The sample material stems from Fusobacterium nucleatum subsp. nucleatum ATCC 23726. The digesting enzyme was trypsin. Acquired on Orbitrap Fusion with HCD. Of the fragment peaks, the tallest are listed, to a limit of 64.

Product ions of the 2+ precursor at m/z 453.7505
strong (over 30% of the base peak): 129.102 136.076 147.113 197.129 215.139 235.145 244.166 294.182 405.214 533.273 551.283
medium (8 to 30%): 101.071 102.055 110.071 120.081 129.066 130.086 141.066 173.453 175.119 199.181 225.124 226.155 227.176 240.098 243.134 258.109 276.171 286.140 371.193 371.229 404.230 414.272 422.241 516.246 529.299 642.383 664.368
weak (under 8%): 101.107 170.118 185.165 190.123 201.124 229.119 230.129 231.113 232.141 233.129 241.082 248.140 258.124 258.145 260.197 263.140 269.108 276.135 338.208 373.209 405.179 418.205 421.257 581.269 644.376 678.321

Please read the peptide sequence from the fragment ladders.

The 2+ precursor ion, m/z 453.7505, has neutral mass 905.486 Da.

The y series is read from the C-terminus and starts from water plus a proton (19.018):
y1 147.113: +128.095 = K
y2 294.182: +147.069 = F
y3 422.241: +128.059 = Q
y4 551.283: +129.042 = E
y5 664.368: +113.085 = L/I
The gap from the last y ion to the whole peptide (MH+) is 242.13, which corresponds to a gap, perhaps E + L/I, or K + N

That gives [gap 242.13]LEQFK; these steps do not settle the rest. Any L could be I.

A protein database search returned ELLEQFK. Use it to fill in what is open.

EL accounts for the 242.13 gap (calc. 242.127).
The whole peptide comes to 905.486 Da, against 905.486 measured.

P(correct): 0.99
What each peak is: [(101.071, "immonium Q"), (101.107, "immonium K"), (102.055, "a1"), (120.081, "immonium F"), (129.102, "y1-H2O"), (130.086, "y1-NH3"), (147.113, "y1"), (215.139, "a2"), (225.124, "b2-H2O"), (243.134, "b2"), (276.171, "y2-H2O"), (294.182, "y2"), (338.208, "b3-H2O"), (371.193, "internal LEQ"), (404.230, "y3-H2O"), (405.179, "internal EQF"), (405.214, "y3-NH3"), (422.241, "y3"), (533.273, "y4-H2O"), (551.283, "y4"), (664.368, "y5")]